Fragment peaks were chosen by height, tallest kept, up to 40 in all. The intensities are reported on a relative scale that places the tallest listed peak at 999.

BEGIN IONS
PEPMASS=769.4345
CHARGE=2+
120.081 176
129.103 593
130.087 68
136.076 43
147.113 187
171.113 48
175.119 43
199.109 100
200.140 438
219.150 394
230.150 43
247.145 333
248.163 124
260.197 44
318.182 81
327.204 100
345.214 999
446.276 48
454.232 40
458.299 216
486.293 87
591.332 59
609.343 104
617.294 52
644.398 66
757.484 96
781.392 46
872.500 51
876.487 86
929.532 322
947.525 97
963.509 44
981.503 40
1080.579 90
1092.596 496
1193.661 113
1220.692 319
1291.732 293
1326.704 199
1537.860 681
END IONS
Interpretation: FVAKYGDLSVLPTK (secure, 99%)
Formula: C73H116N16O20 | Error: -0.5 ppm | Protein match: Pyruvate carboxylase (SMACR_05967, A0A8S8ZUM7) | Residues: 992-1005 | Taxon: Sordaria macrospora | Measured neutral mass: 1536.854 Da | Stretches of unproven order: F1-V2
Ion assignments:
120.081 imm F
129.103 y1-H2O
130.087 y1-NH3
136.076 imm Y
147.113 y1
171.113 internal VA
199.109 internal PT
200.140 internal AK
219.150 a2
230.150 y2-H2O
247.145 b2
248.163 y2
318.182 b3
327.204 y3-H2O
345.214 y3
446.276 b4
458.299 y4
591.332 b5-H2O
609.343 b5
644.398 y6
757.484 y7
781.392 b7
872.500 y8
929.532 y9
963.509 b9-H2O
981.503 b9
1080.579 b10
1092.596 y10
1193.661 b11
1220.692 y11
1291.732 y12
1537.860 precursor

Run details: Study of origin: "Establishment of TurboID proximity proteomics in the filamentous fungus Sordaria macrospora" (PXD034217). The sample was obtained from Sordaria macrospora. Mycelium ground in liquid nitrogen, lysed, SDS-denatured; biotinylated proteins enriched on Strep-Tactin Sepharose, short SDS-PAGE, in-gel trypsin digest, C18 StageTips; nanoLC C18 50 cm, Q Exactive HF, HCD, label-free quantification (MaxQuant). The sample: material: mycelium; medium: Sordaria Westergaard's medium with 50 nM biotin and 40 mg/L arginine; time: 4 days growth; treatment: biotin boost 10 µM, 30 min; extract: biotin affinity purification (Strep-Tactin). Digestion was done with trypsin. The mass spectrometer used for acquisition was Q Exactive HF. Peaks come from MaxQuant's processed lists, in which most multiply charged fragments are given as 1+.